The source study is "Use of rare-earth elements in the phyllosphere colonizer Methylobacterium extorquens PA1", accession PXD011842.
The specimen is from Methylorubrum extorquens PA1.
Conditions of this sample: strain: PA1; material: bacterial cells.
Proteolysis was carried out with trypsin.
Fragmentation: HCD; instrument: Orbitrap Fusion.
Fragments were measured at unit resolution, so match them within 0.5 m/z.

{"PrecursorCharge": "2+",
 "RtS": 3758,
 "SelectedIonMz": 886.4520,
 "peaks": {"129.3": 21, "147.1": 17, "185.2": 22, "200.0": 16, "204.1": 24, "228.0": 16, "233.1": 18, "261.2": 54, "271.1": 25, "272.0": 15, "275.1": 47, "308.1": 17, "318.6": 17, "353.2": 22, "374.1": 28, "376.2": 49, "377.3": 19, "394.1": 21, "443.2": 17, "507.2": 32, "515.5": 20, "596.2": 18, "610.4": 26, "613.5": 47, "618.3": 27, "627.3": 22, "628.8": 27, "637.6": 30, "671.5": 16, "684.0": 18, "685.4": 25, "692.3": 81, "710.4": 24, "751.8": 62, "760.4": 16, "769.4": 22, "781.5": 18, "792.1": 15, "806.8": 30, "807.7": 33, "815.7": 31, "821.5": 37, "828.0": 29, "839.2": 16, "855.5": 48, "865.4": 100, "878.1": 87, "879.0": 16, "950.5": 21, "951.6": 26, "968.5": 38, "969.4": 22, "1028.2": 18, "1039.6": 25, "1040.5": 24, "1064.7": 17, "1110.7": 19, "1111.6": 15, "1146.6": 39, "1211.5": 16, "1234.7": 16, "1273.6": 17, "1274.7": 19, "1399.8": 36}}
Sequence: (+43.01)-VQLDQGHEIVAYTAGK
Match probability: 85%
Close rivals: none found
Modifications: carbamylation on the N-terminus; Monoisotopic mass: 1770.8901 Da; Mass error: -0.3 ppm; Matched intensity: 24%; Neutral mass: 1770.889 Da
Assigned peaks:
y1 147.1
y2 204.1
b2 271.1
y3 275.1
y4 376.2
y6 or b5-NH3 610.4
b5 627.3
y12++ 637.6
y14++ 751.8
y15++ 815.7
b7 821.5
b8 950.5
y9 951.6
y12 1273.6